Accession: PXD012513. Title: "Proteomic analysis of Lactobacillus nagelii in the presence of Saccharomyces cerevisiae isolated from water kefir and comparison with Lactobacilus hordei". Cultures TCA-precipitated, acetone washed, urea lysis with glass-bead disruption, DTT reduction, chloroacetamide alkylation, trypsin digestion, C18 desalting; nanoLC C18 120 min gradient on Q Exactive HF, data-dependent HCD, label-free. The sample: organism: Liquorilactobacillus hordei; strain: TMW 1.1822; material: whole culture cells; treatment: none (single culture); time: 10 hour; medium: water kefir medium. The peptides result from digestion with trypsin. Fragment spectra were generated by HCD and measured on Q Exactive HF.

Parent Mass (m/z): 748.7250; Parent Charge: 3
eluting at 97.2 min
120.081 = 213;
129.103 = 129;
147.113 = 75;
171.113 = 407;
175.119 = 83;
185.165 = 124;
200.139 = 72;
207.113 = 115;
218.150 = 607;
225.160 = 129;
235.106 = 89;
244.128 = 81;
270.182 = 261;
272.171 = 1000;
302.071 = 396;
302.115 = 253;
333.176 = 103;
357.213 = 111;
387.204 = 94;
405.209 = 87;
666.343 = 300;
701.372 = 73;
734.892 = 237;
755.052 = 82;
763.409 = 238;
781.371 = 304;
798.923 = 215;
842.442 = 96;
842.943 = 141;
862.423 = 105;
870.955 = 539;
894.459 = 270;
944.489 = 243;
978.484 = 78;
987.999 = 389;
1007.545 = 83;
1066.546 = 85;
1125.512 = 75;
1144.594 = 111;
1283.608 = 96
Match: IGVSFGSAGPGAVHLLN[Deamidated]GLYDAK
P(correct): 99%
PTMs: deamidation on N17
Molecular formula: C102H158N26O31
Calculated monoisotopic mass: 2243.1586 Da
Precursor mass error: -2.4 ppm
Matched intensity: 66%
Backbone bonds with an ion: 16 of 22
Precursor neutral mass: 2243.153 Da
Order taken from the database: I1-G2, P10-V13, G18-Y20
Peak labels: 147.113 (y1), 218.150 (y2), 333.176 (y3), 666.343 (y6), 781.371 (y7), 894.459 (y8), 1007.545 (y9), 1144.594 (y10), 734.892 (y14(2+)), 763.409 (y15(2+)), 798.923 (y16(2+)), 842.442 (y17(2+)), 870.955 (y18(2+)), 944.489 (y19(2+)), 987.999 (y20(2+)), 171.113 (b2), 270.182 (b3), 357.213 (b4), 129.103 (y1-H2O), 200.139 (y2-H2O), 862.423 (y18-NH3(2+)), 701.372 (b8-H2O), 244.128 (GVS internal), 120.081 (Imm-F), 842.943 (y17(2+)+i)